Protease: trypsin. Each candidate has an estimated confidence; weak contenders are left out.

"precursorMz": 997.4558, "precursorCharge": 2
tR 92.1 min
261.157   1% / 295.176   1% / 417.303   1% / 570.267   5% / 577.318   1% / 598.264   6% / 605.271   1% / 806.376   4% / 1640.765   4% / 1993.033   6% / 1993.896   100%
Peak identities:
806.376 → y6
1640.765 → y13
598.264 → b5
1993.896 → precursor
Peptide call: C[Pyro-carbamidomethyl]PLPFLSC[Carbamidomethyl]MVDDC[Carbamidomethyl]LKR [40%]; alternatively something unlisted [60%]
Observed mass: 1992.897 Da